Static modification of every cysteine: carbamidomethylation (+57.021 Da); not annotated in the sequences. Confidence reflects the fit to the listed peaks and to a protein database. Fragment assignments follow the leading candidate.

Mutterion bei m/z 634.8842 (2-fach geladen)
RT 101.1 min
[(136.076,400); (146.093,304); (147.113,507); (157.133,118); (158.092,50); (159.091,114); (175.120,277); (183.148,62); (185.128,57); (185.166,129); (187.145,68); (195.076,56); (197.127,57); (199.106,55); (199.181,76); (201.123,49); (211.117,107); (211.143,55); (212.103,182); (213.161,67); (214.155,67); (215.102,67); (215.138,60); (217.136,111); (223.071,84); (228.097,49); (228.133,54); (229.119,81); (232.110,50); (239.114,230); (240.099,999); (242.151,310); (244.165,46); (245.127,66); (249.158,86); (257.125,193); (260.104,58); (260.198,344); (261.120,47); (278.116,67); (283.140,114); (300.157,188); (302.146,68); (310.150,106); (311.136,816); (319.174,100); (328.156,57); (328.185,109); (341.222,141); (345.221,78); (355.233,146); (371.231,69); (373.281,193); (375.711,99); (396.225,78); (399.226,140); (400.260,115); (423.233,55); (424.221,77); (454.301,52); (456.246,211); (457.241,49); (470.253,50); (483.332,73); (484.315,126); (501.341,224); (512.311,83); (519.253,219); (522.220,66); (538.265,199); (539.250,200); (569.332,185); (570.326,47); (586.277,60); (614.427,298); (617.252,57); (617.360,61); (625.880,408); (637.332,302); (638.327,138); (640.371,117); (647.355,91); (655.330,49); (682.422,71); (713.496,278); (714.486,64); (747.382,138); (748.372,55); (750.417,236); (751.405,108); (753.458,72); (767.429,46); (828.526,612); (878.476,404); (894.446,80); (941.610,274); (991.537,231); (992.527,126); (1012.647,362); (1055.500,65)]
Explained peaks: y1 +K at 147.113; y2 +L at 260.198; y3 +I at 373.281; y4 +Q at 501.341; y5 +I at 614.427; y6 +V at 713.496; y7 +D at 828.526; y8 +L at 941.610; y9 +A at 1012.647; b2 +QQ at 257.125; y4-H2O at 483.332; y4-NH3 at 484.315; b2-H2O at 239.114; b2-NH3 at 240.099; b3-H2O at 310.150; b3-NH3 at 311.136; b4-H2O at 423.233; b4-NH3 at 424.221; b5-H2O at 538.265; b5-NH3 at 539.250; b6-H2O at 637.332; b7-H2O at 750.417; b7-NH3 at 751.405; b8-H2O at 878.476; parent-H2O++ at 625.880; internal-AL-CO at 157.133; internal-AL at 185.128; internal-VI-CO at 185.166; internal-LD-CO at 201.123; internal-VI at 213.161; internal-IQ-CO at 214.155; internal-DV at 215.102; internal-LD at 229.119; internal-IQ at 242.151; internal-ALD at 300.157; internal-LDV at 328.185; internal-VIQ at 341.222; internal-IQI at 355.233; internal-ALDV at 399.226; internal-VIQI at 454.301; internal-DVIQ at 456.246
Match: QQALDVIQILK
Confidence: 0.99
PTMs: none
Formula: C57H101N15O17
Calculated monoisotopic mass: 1267.7500 Da
Error: +3.0 ppm
From protein: Ribosome maturation protein SBDS (101735480, A0A8R1WMR5)
Residues: 153-163
Protein's organism: Bombyx mori
Observed mass: 1267.754 Da

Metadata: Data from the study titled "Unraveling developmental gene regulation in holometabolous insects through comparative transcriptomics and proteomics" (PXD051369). Sample organism: Bombyx mori. Conditions of this sample: material: whole animal; time: pupa, day 3 post-pupation; stage: pupa. For digestion, trypsin was used. These are HCD spectra acquired on Orbitrap Exploris 480.